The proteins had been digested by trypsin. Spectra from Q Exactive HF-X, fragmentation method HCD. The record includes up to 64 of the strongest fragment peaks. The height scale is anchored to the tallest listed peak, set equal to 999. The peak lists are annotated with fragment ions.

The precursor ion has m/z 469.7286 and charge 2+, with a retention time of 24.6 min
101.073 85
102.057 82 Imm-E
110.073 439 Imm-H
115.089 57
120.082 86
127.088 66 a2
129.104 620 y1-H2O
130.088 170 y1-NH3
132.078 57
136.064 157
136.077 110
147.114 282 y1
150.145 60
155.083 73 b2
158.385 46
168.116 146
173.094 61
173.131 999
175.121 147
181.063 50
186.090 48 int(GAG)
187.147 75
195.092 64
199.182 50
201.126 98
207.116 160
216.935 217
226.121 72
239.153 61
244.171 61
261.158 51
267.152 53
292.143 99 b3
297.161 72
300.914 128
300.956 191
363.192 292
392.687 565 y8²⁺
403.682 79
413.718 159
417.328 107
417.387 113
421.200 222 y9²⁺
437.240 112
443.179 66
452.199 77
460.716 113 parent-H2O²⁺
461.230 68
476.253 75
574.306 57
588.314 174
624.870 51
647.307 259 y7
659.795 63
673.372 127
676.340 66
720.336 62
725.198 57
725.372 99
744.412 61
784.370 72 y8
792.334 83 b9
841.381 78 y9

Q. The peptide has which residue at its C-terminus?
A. That is lysine (K).

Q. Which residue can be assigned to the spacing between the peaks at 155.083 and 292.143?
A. Gap 137.060: histidine (H), residue mass 137.059.

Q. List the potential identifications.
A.
#1 PGHGEGAGEK (confidence 98%)

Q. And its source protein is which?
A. dTDP-glucose 4,6-dehydratase (rfbB, A0AB35FXM6, Leuconostoc gelidum), residues 139 to 148; number of other genes with the same peptide: 1.